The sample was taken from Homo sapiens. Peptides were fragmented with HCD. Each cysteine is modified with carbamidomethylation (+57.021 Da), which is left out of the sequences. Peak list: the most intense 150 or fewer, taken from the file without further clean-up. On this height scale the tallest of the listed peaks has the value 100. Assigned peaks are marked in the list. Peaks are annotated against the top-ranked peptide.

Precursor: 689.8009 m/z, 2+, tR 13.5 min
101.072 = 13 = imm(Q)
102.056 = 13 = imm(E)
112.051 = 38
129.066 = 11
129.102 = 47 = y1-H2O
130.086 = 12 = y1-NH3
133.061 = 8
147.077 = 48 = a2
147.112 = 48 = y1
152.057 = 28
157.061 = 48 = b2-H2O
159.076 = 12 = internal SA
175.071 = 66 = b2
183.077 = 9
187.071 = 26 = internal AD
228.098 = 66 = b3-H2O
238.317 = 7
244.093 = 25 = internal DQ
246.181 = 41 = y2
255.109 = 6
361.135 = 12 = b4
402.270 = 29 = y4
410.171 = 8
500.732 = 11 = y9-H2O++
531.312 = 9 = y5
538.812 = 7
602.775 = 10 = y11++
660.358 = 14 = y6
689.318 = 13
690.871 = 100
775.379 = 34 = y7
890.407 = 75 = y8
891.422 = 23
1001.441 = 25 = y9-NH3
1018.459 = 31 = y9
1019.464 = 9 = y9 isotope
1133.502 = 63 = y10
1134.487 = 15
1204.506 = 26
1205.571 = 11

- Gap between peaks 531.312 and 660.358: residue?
  With a residue mass of 129.043, glutamate (E) matches the gap of 129.046.

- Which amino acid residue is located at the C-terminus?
  K (lysine).

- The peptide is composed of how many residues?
  Number of residues: 13.

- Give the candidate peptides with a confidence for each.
  SSADQDDEEGVVK (near certain, 99%)

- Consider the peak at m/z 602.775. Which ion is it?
  m/z 602.775 represents y11++, namely the last 11 residues (ADQDDEEGVVK), charge 2+.

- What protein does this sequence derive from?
  Mediator of RNA polymerase II transcription subunit 17 (MED17, Q9NVC6), residues 75 to 87.